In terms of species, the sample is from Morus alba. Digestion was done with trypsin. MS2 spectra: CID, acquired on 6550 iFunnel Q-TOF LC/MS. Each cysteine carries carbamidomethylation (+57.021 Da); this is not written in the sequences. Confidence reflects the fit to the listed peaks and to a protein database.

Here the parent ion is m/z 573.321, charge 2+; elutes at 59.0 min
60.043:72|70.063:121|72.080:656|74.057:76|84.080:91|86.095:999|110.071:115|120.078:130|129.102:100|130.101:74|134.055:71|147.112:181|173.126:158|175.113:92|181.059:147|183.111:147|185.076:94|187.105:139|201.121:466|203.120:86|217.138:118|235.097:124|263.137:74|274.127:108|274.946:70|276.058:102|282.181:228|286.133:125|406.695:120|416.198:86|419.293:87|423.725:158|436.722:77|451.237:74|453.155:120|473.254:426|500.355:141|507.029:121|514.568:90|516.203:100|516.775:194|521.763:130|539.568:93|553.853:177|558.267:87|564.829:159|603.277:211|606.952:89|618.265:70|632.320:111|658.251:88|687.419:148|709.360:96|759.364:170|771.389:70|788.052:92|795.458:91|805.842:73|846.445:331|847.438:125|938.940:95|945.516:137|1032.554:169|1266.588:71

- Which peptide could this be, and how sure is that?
  ISVCDALIVR
Posterior probability: 98%

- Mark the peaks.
  Imm-L/I at 86.095; Imm-V at 72.080; b2 at 201.121; y8 2+ at 473.254; y7 at 846.445; b3-H2O at 282.181; y9 2+ at 516.775; b7 at 759.364; y9 at 1032.554; a2 at 173.126; y7 2+ at 423.725; b2-H2O at 183.111; y4 at 500.355; internal-SV at 187.105; y8 at 945.516; Imm-S at 60.043